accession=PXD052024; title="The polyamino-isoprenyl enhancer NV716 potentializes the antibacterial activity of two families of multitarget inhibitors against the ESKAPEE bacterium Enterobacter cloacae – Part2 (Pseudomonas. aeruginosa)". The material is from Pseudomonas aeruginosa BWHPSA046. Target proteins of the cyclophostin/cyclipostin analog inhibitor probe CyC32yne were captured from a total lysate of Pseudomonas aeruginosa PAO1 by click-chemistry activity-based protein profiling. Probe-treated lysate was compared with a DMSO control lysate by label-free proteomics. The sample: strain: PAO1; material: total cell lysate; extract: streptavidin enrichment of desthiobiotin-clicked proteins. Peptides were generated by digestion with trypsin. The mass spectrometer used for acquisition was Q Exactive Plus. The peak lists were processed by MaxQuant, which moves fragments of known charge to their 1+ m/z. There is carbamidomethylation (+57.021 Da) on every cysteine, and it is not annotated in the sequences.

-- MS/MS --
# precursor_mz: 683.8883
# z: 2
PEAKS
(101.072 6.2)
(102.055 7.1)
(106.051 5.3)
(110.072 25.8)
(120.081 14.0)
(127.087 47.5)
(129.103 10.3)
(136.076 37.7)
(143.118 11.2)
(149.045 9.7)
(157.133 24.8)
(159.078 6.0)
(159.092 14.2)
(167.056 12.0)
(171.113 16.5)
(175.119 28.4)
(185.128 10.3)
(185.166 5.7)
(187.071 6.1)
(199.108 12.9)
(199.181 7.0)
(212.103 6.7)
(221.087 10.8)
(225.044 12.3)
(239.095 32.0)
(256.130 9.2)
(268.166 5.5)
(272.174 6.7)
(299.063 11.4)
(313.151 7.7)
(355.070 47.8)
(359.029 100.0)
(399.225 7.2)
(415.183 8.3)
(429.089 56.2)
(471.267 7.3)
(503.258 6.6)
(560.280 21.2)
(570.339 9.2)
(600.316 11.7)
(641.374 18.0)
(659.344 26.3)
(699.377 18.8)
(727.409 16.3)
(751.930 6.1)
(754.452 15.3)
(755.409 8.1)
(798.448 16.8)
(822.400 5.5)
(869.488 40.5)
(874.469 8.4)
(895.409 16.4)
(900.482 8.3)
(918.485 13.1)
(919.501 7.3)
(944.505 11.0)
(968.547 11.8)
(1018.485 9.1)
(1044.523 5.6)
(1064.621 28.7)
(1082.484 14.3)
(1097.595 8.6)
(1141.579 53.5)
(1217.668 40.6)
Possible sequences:
  LGVEVAVVEAQPR	0.99
Mods: none
Precursor error: +0.3 ppm
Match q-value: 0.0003
From protein: Dihydrolipoyl dehydrogenase (lpdV, Q9I1L9)
Protein positions: 199-211
Neutral mass: 1365.762 Da
Residues whose order the peaks leave open: L1-G2, A10-Q11
Assigned peaks:
m/z 101.07: immonium Q
m/z 102.06: immonium E
m/z 143.12: a2
m/z 171.11: b2
m/z 175.12: y1
m/z 272.17: y2
m/z 399.23: b4
m/z 471.27: y4
m/z 600.32: y5
m/z 699.38: y6
m/z 798.45: y7
m/z 869.49: y8
m/z 968.55: y9
m/z 1097.60: y10